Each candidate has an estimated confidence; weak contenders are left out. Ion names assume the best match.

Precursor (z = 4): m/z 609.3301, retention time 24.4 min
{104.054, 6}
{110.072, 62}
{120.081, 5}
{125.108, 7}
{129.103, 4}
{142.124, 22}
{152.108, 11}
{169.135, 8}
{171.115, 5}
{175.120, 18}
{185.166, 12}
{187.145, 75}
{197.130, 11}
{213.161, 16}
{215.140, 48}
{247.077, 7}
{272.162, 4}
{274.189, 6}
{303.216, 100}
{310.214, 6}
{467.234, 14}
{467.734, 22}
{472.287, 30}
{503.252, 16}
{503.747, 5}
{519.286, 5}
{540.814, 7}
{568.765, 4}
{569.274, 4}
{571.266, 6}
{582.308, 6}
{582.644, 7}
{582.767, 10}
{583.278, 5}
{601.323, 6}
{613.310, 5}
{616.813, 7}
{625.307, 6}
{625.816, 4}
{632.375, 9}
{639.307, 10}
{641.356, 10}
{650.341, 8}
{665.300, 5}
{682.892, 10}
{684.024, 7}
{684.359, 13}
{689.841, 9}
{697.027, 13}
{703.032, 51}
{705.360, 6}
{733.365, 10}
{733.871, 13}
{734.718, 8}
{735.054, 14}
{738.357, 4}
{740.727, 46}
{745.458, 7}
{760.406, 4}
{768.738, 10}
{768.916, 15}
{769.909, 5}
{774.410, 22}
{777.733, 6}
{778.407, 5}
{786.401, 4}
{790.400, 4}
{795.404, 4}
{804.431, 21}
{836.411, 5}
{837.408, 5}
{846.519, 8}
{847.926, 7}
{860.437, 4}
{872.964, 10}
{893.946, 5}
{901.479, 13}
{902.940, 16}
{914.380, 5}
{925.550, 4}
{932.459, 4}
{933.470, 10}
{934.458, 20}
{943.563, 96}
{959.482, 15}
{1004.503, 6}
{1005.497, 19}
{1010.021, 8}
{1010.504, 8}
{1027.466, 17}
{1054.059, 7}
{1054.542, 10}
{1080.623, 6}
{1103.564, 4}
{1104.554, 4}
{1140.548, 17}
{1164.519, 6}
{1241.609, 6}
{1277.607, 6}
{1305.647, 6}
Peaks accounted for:
  175.120 y1
  303.216 y2
  519.286 y4
  632.375 y5
  745.458 y6
  846.519 y7
  943.563 y8
  472.287 y8^2+
  1080.623 y9
  540.814 y9^2+
  682.892 y12^2+
  768.916 y14^2+
  804.431 y15^2+
  872.964 y16^2+
  582.308 y16^3+
  901.479 y17^2+
  601.323 y17^3+
  650.341 y18^3+
  684.024 y19^3+
  703.032 y20^3+
  740.727 y21^3+
  774.410 y22^3+
  215.140 b2
  1241.609 b13
  925.550 y8-18
  760.406 y14-17^2+
  197.130 b2-18
  310.214 b3-18
  836.411 b17-18^2+
  187.145 a2
  171.115 int(IG)
  272.162 int(TIG)
  641.356 int(PTILTD)
  110.072 imm H
  120.081 imm F
  582.644 y16^3+ isotope
  684.359 y19^3+ isotope
Best candidate: LTIGTFGHAGDGNLHPTILTDKR
Match probability: 99%
Formula: C107H172N32O33; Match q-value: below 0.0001; Observed mass: 2433.291 Da; Stretches of unproven order: G10-D11, G12-N13, T20-D21

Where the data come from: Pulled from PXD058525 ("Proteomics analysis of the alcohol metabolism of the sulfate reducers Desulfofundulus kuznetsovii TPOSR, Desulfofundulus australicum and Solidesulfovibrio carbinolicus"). Conditions of this sample: material: cells; genotype: wild type; treatment: electron donor: ethanol; dose: 20 mM; medium: sulfate basal medium with cobalt and vitamin B12; time: mid-exponential phase. Cleavage enzyme: trypsin. Mass spectrometer Orbitrap Exploris 480, fragmentation HCD.